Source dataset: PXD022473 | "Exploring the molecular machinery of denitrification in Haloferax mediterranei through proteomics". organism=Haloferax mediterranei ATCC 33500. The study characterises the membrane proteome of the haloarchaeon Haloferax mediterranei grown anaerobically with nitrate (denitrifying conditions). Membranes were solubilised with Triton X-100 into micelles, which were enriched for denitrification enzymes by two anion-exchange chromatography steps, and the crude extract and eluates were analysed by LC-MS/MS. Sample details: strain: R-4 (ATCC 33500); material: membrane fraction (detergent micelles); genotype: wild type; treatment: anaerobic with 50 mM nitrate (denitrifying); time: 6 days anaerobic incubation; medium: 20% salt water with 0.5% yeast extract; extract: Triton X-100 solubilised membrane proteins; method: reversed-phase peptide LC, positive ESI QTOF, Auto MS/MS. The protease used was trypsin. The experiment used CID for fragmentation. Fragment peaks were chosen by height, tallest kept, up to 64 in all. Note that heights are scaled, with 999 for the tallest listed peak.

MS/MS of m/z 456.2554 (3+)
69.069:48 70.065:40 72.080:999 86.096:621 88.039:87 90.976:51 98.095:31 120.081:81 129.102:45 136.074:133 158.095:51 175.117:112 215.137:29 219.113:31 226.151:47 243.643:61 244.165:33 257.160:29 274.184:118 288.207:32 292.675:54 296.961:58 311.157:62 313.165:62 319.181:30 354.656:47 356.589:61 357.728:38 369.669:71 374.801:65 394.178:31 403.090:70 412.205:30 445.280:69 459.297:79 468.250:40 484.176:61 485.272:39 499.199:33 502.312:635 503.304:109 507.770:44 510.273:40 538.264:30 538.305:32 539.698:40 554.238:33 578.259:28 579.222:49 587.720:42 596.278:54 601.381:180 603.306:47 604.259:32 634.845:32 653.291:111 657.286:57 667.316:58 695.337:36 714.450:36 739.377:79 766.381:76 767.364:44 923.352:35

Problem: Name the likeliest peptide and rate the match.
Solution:
#1 VAFGYDIVGK[Carbamyl]VR, 0.90

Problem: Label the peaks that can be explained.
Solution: 72.080 (imm V); 86.096 (imm L/I); 88.039 (imm D); 120.081 (imm F); 136.074 (imm Y); 158.095 (y1-NH3); 175.117 (y1); 219.113 (int(AF)); 257.160 (y2-NH3); 274.184 (y2); 292.675 (y5-NH3²⁺); 357.728 (y6²⁺); 445.280 (y3); 485.272 (y4-NH3); 502.312 (y4); 538.264 (b5); 601.381 (y5); 653.291 (b6); 714.450 (y6); 766.381 (b7)

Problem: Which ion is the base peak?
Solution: The signal at m/z 72.080 is annotated imm V: the immonium ion of valine.

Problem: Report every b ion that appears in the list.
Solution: b5, b6 and b7.

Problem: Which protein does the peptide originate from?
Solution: DUF7973 domain-containing protein (HFX_1603, I3R4Z9), residues 149 to 160.

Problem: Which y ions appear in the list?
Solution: y1, y2, y3, y4, y5 and y6.